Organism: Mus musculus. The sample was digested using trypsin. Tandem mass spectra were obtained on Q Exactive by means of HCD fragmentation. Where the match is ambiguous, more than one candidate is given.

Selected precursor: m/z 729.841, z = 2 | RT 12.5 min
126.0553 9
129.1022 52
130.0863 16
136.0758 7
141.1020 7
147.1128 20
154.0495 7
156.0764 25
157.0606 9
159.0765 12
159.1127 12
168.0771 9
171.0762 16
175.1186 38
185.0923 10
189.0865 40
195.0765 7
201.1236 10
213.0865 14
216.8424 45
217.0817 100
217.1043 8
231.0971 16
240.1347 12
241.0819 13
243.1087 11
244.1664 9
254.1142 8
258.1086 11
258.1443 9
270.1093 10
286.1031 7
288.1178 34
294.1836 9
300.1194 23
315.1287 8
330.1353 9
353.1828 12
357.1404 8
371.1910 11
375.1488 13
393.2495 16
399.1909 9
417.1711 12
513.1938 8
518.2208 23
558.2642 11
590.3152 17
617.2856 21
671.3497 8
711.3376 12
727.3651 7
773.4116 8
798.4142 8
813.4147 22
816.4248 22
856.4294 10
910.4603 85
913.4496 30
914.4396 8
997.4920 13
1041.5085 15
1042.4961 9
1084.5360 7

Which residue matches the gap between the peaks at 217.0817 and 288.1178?
The step is 71.0361; alanine (A) has residue mass 71.0371 and matches it.

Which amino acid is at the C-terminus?
Histidine, symbol H.

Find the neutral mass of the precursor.
The calculation (m/z − 1.00728) × 2 returns 1457.667 Da.

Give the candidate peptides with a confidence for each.
SEASSSPPVVTSSSH - near certain

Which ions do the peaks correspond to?
156.08,y1+
243.11,y2+
330.14,y3+
417.17,y4+
518.22,y5+
617.29,y6+
813.41,y8+
910.46,y9+
997.49,y10+
1084.54,y11+
217.08,b2+
288.12,b3+
375.15,b4+
1042.50,b11+
270.11,b3-H2O+
357.14,b4-H2O+
189.09,a2+
159.08,int(AS)
185.09,int(SP)
201.12,int(VT)
393.25,int(PPVV)

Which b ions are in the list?
b2, b3, b4 and b11.

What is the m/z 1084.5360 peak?
m/z 1084.5360 = y11+; the last 11 residues (SSPPVVTSSSH), charge 1+.

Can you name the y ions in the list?
y1, y2, y3, y4, y5, y6, y8, y9, y10 and y11.

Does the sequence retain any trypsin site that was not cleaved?
No, none.